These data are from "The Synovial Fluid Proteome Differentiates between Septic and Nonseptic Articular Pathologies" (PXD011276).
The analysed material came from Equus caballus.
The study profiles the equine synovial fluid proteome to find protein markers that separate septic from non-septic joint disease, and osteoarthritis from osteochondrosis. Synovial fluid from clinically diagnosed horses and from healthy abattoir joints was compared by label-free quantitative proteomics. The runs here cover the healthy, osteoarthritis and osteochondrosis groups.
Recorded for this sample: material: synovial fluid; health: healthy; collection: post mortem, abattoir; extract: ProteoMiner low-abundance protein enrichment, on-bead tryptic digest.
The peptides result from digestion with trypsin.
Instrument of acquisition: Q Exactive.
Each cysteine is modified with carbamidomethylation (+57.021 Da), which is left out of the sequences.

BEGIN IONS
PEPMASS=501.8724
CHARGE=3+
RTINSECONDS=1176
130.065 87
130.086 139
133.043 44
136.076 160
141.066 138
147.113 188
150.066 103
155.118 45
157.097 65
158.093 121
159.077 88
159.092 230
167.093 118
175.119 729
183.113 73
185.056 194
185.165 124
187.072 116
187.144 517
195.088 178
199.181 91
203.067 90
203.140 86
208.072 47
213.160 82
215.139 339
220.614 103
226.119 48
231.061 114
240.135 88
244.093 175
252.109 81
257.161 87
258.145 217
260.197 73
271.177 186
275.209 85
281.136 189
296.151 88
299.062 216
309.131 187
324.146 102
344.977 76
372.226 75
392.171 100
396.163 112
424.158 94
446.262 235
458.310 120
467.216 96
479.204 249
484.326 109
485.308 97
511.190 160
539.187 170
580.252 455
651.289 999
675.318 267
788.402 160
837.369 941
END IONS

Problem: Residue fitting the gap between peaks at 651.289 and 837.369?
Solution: The gap comes to 186.080. The residue that fits is tryptophan (W), residue mass 186.079.

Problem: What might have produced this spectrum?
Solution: GADDGGGHWATSGCR - secure, 99%

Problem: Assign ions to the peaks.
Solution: imm(C(cam)) = 133.04, y1-NH3 = 158.09, imm(W) = 159.09, y1 = 175.12, b3 = 244.09, GGH internal = 252.11, GGGH internal = 309.13, y3 = 392.17, y4 = 479.20, y5 = 580.25, y6 = 651.29, y7 = 837.37